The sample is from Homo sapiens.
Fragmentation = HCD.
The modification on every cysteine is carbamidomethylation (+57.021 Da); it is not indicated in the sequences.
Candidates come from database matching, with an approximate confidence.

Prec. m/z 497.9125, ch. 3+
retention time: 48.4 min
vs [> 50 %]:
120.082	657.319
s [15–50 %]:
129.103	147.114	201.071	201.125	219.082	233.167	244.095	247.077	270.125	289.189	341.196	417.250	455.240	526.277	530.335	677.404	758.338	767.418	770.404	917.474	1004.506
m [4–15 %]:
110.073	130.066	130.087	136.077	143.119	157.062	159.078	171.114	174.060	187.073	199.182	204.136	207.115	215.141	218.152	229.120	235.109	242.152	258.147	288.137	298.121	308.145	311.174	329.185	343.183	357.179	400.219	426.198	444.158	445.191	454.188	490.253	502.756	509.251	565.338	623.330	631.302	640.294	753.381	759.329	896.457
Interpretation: MDAGLSFIMANHGK (99%)
PTMs: none | Chemical formula: C64H102N18O19S2 | Precursor mass error: +9.8 ppm | Intensity explained: 64% | Protein: tRNA (guanine(10)-N(2))-methyltransferase TRMT11 (TRMT11, Q7Z4G4) | Residues: 199-212 | Order not shown by the fragments: M1-D2, A3-L5
Ion assignments:
147.114: y1+
204.136: y2+
341.196: y3+
455.240: y4+
526.277: y5+
657.319: y6+
770.404: y7+
917.474: y8+
1004.506: y9+
502.756: y9++
623.330: y12++
247.077: b2+
129.103: y1-H2O+
130.087: y1-NH3+
509.251: y5-NH3+
640.294: y6-NH3+
753.381: y7-NH3+
219.082: a2+
143.119: int. GL-CO
159.078: int. DA-CO
171.114: int. GL
187.073: int. DA
201.125: int. LS
207.115: int. SF-CO
235.109: int. SF
242.152: int. AGL
244.095: int. DAG
258.147: int. GLS
329.185: int. AGLS
357.179: int. DAGL
454.188: int. MANH
110.073: imm. H
120.082: imm. F